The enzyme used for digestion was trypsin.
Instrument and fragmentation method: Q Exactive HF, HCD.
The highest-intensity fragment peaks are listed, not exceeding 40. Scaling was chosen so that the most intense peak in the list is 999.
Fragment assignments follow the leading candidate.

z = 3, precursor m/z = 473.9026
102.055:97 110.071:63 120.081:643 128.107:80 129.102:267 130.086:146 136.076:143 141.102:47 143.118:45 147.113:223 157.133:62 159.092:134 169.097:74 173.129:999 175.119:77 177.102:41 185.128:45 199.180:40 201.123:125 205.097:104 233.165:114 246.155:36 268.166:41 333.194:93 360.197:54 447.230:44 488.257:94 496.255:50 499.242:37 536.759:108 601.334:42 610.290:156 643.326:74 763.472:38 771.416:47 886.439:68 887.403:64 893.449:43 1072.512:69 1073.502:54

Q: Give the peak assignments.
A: y1 (147.11), y2 (333.19), y3 (496.26), y4 (643.33), y5 (771.42), y6 (886.44), y8 (1072.51), y8²⁺ (536.76), y9²⁺ (610.29), b2 (201.12), y1-H2O (129.10), y1-NH3 (130.09), y7-H2O²⁺ (499.24), a2 (173.13), internal-FG-CO (177.10), internal-FG (205.10), Imm-E (102.06), Imm-F (120.08), Imm-Y (136.08), Imm-W (159.09)

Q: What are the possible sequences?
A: SIFGEDKFYWK
Confidence: 99%

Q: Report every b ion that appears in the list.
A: b2.